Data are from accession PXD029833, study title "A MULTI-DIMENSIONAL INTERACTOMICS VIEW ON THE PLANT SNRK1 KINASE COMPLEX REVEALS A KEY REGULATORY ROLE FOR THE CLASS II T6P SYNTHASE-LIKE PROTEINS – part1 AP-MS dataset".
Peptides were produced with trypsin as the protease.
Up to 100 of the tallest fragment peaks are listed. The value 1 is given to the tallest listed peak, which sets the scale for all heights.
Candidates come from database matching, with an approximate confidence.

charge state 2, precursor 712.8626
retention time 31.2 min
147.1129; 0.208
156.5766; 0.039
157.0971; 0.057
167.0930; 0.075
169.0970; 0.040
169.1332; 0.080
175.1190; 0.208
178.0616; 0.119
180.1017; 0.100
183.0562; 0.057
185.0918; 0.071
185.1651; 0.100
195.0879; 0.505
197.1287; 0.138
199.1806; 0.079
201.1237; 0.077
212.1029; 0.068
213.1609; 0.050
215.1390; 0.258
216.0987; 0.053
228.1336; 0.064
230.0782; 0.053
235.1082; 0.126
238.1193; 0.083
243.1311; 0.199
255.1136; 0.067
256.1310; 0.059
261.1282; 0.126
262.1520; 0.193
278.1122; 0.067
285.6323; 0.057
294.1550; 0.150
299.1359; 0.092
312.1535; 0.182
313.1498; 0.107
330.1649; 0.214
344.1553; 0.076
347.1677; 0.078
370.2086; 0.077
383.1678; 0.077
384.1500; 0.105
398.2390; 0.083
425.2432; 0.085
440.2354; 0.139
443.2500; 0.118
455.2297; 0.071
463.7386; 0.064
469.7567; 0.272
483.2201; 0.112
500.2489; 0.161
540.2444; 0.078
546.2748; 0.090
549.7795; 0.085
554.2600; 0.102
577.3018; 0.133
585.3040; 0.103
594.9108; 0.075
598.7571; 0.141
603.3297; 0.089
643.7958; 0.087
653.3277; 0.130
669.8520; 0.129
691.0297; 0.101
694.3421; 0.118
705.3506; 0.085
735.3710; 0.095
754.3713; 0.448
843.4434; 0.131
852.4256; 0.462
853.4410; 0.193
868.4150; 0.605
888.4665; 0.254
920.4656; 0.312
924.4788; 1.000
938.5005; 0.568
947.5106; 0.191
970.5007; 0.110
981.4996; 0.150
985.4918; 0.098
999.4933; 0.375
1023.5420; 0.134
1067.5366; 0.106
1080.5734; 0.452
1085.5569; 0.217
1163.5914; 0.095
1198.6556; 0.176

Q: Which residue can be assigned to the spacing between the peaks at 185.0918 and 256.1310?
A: That is a gap of 71.0392, so it matches alanine (A) (residue mass 71.0371).

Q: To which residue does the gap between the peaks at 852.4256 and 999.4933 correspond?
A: That is a gap of 147.0677, so it matches phenylalanine (F) (residue mass 147.0684).

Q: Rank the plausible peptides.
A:
#1 SPAGLFFQHAGHR: 0.99

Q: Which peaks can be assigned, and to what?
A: a2 157.0971, y1 175.1190, b2 185.0918, a3 228.1336, b3-H2O 238.1193, b3 256.1310, b4 313.1498, y4 440.2354, y8 2+ 500.2489, y5 577.3018, y10 2+ 585.3040, y6 705.3506, y7 852.4256, b9 985.4918, y8 999.4933
Probably co-isolated: AGNTGVAVTLYDSR, charge 2, m/z 712.36; its peaks: y2 262.1520, b4 344.1553, y4 540.2444, y5 653.3277, y6 754.3713, y7 853.4410, y8 924.4788, y9 1023.5420, y10 1080.5734